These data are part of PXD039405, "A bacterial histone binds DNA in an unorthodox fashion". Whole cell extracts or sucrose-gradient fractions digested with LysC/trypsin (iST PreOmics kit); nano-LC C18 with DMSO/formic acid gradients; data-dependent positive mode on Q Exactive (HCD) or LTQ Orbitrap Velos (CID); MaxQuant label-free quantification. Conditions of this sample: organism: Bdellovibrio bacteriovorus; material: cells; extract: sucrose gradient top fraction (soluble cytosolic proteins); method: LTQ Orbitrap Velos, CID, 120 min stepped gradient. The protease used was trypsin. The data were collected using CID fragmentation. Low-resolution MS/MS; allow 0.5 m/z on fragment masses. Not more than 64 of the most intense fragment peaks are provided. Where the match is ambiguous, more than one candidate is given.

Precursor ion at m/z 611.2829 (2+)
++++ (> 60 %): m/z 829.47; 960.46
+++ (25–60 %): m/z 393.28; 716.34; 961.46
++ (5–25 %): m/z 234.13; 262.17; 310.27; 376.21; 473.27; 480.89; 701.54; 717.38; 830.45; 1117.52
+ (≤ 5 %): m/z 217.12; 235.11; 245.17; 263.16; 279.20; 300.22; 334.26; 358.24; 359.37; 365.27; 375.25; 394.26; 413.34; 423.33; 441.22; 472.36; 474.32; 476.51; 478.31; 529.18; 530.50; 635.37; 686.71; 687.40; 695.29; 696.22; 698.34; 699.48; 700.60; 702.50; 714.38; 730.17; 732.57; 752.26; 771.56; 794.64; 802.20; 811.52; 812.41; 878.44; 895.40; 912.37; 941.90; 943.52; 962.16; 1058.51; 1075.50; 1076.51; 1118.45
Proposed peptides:
* NFMLENYYK, 0.99
Mods: none; Molecular formula: C57H80N12O16S; Calculated mass: 1220.5536 Da; Backbone bonds with an ion: 7 of 8; Source protein: Adenylosuccinate synthetase (purA, Q6MN06); Taxon: Bdellovibrio bacteriovorus
Peak labels:
234.13 → a2
245.17 → b2-NH3
262.17 → b2
310.27 → y2
365.27 → a3
375.25 → b3-H2O
376.21 → b3-NH3
393.28 → b3
394.26 → b3+i
473.27 → y3
478.31 → a4
480.89 → y7²⁺
635.37 → b5
698.34 → y5-H2O
716.34 → y5
717.38 → y5+i
812.41 → y6-NH3
829.47 → y6
830.45 → y6+i
895.40 → b7-NH3
912.37 → b7
943.52 → y7-NH3
960.46 → y7
961.46 → y7+i
1058.51 → b8-NH3
1075.50 → b8
1076.51 → b8+i